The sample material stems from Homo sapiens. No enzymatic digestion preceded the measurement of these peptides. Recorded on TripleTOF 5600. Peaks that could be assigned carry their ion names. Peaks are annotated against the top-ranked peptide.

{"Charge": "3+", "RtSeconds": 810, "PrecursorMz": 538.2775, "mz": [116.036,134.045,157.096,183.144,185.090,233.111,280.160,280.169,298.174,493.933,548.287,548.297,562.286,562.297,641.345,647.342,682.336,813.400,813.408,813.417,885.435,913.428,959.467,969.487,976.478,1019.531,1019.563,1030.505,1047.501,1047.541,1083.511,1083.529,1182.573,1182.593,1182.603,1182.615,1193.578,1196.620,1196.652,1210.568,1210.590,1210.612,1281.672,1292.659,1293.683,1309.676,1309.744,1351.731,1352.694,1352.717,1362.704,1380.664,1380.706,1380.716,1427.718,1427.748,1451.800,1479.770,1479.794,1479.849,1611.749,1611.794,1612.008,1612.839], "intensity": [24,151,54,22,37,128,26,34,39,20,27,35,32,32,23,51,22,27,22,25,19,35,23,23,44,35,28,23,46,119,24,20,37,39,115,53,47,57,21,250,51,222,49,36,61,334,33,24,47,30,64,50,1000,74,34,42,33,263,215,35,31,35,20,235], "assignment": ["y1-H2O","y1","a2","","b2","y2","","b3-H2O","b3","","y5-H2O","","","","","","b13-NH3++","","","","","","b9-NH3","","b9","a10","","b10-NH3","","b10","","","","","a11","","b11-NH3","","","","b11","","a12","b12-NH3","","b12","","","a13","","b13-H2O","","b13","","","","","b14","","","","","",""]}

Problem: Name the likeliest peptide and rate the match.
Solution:
  SPLNGVHDRAYVAVD: 99%